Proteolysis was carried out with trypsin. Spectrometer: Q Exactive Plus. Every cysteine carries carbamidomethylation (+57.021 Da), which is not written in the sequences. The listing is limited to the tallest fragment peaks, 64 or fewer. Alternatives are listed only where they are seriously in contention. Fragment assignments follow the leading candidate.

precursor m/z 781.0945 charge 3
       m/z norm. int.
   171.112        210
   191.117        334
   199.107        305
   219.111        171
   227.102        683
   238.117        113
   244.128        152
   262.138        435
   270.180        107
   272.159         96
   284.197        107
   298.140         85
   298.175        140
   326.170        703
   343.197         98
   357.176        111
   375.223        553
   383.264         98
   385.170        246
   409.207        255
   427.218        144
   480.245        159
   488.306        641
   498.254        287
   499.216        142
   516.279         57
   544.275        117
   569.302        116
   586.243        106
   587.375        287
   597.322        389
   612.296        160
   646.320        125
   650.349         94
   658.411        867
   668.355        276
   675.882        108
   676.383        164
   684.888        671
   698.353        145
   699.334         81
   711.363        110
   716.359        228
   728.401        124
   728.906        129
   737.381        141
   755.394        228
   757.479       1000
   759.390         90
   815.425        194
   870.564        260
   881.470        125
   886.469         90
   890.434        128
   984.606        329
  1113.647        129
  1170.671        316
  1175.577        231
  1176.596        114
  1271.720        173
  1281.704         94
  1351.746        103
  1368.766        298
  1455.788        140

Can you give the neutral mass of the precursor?
By the relation M = (m/z − 1.00728) × 3, M is 2340.262 Da.

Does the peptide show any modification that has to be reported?
No modifications to list.

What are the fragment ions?
171.112 is internal AV, 191.117 is a2, 199.107 is internal PT, 219.111 is b2, 227.102 is internal PE, 244.128 is y2-18, 262.138 is y2, 270.180 is internal VAV, 272.159 is internal VTA, 284.197 is internal LVA, 298.140 is internal APE, 326.170 is internal PEV, 343.197 is internal TAVA, 357.176 is internal ENL, 375.223 is y3, 383.264 is internal LVAV, 385.170 is internal PTGE, 427.218 is internal PEVT, 488.306 is y4, 498.254 is internal PEVTA, 499.216 is internal PTGEN, 516.279 is a5, 544.275 is b5, 587.375 is y5, 597.322 is internal PEVTAV, 612.296 is internal PTGENL, 658.411 is y6, 675.882 is y13-18^2, 676.383 is y13-17^2, 684.888 is y13^2, 698.353 is b7-18, 716.359 is b7, 728.401 is y14^2, 728.906 is y14^2 isotope, 757.479 is y7, 815.425 is b8, 870.564 is y8, 886.469 is b9, 984.606 is y9, 1113.647 is y10, 1170.671 is y11, 1271.720 is y12, 1351.746 is y13-17, 1368.766 is y13, 1455.788 is y14

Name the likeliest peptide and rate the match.
FAPEVTAVASPTGENLVAVILDK
Estimated confidence: 99%

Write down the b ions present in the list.
b2, b5, b7, b8 and b9.

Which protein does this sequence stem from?
Alanine--tRNA ligase (TGGT1_219540, S7WHV1), residues 790 to 812.

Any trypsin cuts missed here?
Zero missed sites.